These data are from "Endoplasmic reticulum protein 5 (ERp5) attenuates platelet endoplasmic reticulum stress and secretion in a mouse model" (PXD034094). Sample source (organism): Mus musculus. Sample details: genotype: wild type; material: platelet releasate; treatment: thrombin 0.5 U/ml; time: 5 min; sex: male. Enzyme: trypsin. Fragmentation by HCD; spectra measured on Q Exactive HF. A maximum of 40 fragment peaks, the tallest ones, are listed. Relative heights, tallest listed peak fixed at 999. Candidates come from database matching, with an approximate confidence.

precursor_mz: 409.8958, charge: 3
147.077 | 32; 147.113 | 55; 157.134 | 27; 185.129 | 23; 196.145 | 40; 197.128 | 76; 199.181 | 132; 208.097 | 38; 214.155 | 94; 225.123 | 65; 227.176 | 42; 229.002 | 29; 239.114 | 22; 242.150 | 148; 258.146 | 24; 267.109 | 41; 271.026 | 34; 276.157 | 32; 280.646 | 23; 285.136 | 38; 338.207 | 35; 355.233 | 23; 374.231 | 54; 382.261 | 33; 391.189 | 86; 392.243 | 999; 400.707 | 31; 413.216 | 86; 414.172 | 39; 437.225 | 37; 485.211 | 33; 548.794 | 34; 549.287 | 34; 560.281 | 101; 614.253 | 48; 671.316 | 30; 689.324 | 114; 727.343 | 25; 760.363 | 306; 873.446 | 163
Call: LQILAEFHEK [0.99]
Modifications: none | Molecular formula: C57H90N14O16 | Monoisotopic mass: 1226.6659 Da | Error: -0.3 ppm | Explained intensity: 53% | Backbone bonds with an ion: 8 of 9 | Termini: one end was not made by the enzyme | Order not shown by the fragments: L1-Q2
Labelled peaks:
y_1	147.113
int LA-28	157.134
int LA	185.129
int IL-28	199.181
a_2	214.155
b_2-17	225.123
int IL	227.176
int HE-28	239.114
b_2	242.150
y_2-18	258.146
int HE	267.109
y_2	276.157
y_4(2+)	280.646
int FH	285.136
b_3-17	338.207
b_3	355.233
y_3	413.216
y_7(2+)	437.225
int AEFH	485.211
y_9-18(2+)	548.794
y_9-17(2+)	549.287
y_4	560.281
y_5-18	671.316
y_5	689.324
y_6	760.363
y_7	873.446